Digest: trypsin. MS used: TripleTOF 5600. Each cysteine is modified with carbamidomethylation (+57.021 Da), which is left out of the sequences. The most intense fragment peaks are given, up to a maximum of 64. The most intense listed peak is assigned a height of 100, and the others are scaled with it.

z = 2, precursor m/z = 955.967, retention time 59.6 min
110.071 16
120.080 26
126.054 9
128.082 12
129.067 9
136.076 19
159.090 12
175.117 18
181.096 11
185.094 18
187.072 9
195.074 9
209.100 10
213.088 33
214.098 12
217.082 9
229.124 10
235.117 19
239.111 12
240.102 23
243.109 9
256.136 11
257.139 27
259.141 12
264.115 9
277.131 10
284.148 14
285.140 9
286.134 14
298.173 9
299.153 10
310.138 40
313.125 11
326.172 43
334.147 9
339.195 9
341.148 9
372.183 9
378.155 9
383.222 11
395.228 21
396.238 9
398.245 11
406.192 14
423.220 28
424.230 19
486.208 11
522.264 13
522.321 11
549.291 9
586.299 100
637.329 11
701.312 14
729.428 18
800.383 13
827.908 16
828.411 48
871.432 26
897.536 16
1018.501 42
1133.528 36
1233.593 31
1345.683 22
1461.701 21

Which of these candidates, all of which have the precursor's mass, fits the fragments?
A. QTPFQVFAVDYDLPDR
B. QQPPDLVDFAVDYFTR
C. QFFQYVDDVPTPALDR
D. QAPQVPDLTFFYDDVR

The answer is B.

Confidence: 99%
Peak labels: immonium F (120.080), immonium Y (136.076), y1 (175.117), b2-H2O (239.111), b2-NH3 (240.102), y2-NH3 (259.141), PPD internal (310.138), PDL internal (326.172), y4 (586.299), y6 (800.383), y14^2 (827.908), y7 (871.432), y8 (1018.501), y9 (1133.528), y11 (1345.683)